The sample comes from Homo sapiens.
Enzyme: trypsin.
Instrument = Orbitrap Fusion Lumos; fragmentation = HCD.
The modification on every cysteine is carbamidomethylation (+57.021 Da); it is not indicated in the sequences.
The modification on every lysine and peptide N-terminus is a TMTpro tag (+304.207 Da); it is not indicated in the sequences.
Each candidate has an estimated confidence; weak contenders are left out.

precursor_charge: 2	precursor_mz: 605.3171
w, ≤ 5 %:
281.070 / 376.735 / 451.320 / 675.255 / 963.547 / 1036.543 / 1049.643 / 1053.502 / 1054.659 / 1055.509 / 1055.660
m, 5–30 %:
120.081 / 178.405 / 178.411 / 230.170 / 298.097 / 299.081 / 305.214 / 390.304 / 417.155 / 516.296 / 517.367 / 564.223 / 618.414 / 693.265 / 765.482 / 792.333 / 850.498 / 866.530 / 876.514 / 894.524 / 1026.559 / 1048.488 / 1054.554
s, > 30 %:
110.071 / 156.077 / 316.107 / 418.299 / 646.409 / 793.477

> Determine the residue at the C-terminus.
Histidine, i.e. H.

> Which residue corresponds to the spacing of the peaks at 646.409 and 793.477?
The residue mass of phenylalanine (F) is 147.068, which matches the gap of 147.068.

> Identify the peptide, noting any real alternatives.
1) IVEFTCH, probability 0.99

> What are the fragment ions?
y1 156.077, b3 646.409, imm. H 110.071, b1 418.299, b4 793.477, y2 316.107, b2 517.367, b5 894.524, y2-H2O 298.097, b5-H2O 876.514, imm. F 120.081, a1 390.304, a4 765.482, a6 1026.559, y3 417.155, y6 792.333, y4 564.223, b6 1054.554, tag ion 305.214, a5 866.530, a3 618.414, y5 693.265, b6-H2O 1036.543, y5-H2O 675.255

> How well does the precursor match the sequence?
Calculation gives m/z 605.3165, hence an error of +1.0 ppm.

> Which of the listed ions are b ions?
b1, b2, b3, b4, b5 and b6.

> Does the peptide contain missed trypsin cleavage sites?
None were missed.

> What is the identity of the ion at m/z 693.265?
m/z 693.265 = y5; the last 5 residues (EFTCH), charge 1+.